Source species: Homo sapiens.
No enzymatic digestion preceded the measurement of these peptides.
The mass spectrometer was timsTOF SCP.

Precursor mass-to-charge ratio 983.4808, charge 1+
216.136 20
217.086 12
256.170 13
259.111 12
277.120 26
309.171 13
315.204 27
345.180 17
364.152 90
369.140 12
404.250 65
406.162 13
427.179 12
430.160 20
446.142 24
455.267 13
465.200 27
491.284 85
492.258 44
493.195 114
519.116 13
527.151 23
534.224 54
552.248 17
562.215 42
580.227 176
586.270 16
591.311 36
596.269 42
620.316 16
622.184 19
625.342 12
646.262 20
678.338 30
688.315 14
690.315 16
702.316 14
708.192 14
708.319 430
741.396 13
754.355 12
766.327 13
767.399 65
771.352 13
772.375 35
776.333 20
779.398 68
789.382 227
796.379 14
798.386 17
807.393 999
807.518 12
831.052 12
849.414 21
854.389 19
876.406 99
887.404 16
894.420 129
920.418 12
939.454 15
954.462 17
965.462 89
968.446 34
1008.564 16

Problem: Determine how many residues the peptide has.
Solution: Its length is 9 residues.

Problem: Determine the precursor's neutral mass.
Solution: Evaluating 1 × (m/z − 1.00728) gives 982.474 Da.

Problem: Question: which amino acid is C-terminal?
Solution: A, alanine.

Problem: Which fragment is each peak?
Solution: y4 at 404.250; y5 at 491.284; y6 at 620.316; y7 at 767.399; b2 at 217.086; b3 at 364.152; b4 at 493.195; b5 at 580.227; b6 at 708.319; b7 at 807.393; b8 at 894.420; b5-H2O at 562.215; b6-H2O at 690.315; b7-H2O at 789.382; b8-H2O at 876.406; a4 at 465.200; a7 at 779.398; parent-H2O at 965.462; int. SK at 216.136; int. EF-H2O at 259.111; int. EF at 277.120; int. SKV at 315.204; int. ESK at 345.180; int. EFE at 406.162

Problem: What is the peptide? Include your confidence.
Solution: SEFESKVSA 99%

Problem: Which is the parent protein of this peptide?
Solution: SUN domain-containing ossification factor (SUCO, Q9UBS9), residues 215 to 223.

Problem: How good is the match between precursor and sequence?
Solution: The mass error is +13.0 ppm, as the calculated m/z is 983.4680.

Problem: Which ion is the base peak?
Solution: m/z 807.393 is identified as b7, representing the first 7 residues (SEFESKV), charge 1+.